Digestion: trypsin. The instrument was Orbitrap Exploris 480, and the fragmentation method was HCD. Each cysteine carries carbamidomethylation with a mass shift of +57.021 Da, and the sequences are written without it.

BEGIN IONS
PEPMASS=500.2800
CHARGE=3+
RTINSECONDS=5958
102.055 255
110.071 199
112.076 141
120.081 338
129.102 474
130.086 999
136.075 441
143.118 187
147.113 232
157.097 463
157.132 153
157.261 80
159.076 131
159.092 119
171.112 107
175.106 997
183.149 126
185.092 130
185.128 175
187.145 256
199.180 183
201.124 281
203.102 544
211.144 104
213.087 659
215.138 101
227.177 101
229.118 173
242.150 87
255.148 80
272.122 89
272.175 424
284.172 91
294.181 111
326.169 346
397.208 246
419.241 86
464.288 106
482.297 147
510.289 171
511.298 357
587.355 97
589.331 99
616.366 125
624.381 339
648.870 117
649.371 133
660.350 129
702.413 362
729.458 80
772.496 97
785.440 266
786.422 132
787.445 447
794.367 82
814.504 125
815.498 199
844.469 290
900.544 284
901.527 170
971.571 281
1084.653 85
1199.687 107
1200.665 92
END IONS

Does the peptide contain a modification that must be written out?
No modification to report.

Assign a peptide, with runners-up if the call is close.
TTPDIALYLLNHK
Chance of being right: 0.99

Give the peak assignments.
110.071 is Imm-H; 129.102 is y1-H2O; 130.086 is y1-NH3; 136.075 is Imm-Y; 147.113 is y1; 175.106 is a2; 185.092 is b2-H2O; 203.102 is b2; 284.172 is y2; 326.169 is int PDI; 397.208 is int PDIA; 511.298 is y4; 624.381 is y5; 648.870 is y11++; 649.371 is y11++ M+1; 787.445 is y6; 900.544 is y7; 971.571 is y8; 1084.653 is y9; 1199.687 is y10

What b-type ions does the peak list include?
b2.

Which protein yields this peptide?
Ribonuclease E (rne, Q1MIH4, Rhizobium johnstonii), residues 620 to 632 (not unique: other genes encoding it, 2).